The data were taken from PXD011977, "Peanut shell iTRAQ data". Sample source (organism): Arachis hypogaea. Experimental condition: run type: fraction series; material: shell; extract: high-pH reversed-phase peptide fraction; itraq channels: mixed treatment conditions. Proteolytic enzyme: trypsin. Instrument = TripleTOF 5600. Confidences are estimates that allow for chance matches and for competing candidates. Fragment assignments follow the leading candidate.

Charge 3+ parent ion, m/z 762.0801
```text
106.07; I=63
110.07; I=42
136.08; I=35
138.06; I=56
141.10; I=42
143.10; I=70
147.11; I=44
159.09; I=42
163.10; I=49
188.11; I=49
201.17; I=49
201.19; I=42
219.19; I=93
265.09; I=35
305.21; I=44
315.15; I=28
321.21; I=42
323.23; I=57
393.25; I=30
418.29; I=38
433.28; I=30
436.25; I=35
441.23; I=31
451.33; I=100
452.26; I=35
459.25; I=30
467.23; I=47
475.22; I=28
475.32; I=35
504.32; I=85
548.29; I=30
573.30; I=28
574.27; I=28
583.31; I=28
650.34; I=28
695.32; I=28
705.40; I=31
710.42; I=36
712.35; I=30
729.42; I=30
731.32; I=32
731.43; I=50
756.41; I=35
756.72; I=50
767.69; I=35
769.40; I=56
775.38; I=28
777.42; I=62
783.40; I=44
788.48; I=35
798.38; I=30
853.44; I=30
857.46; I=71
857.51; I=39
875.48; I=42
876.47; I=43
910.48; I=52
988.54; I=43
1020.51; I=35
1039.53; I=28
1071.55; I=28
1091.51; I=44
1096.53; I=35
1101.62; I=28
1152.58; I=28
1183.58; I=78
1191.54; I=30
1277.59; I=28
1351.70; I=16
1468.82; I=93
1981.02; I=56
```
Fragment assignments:
mz,ion
433.28,b2
731.43,b5
756.41,prec-NH3+++
777.42,y13++
853.44,y5
875.48,b7
910.48,y6
1039.53,y7
1096.53,y8
1183.58,y9
Peptide: [iTRAQ8plex]-GAAVQGSILSGEGGDETK[iTRAQ8plex]
How sure: 75%
Alternative assignments: another sequence or form 25%
Precursor neutral mass: 2283.218 Da